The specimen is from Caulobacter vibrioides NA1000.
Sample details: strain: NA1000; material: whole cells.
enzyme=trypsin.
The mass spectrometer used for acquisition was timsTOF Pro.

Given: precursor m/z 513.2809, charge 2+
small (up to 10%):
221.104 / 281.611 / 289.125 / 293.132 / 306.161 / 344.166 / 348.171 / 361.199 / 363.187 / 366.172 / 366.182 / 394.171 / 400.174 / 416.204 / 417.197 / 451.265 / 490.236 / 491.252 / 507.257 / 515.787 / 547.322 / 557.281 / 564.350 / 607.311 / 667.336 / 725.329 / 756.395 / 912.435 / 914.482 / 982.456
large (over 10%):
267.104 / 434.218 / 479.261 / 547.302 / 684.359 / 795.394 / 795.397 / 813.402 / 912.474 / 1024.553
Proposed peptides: {"LVEHLQMR": "confident"}
Formula: C44H76N14O12S
Calculated mass: 1024.5488 Da
Bonds covered: 6 of 7
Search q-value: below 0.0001
Taxon: Caulobacter vibrioides
Stretches of unproven order: M7-R8
Identified fragments: 306.161 (y2); 416.204 (y3-H2O); 434.218 (y3); 451.265 (a4); 479.261 (b4); 547.302 (y4); 667.336 (y5-NH3); 684.359 (y5); 795.394 (y6-H2O); 813.402 (y6); 912.474 (y7)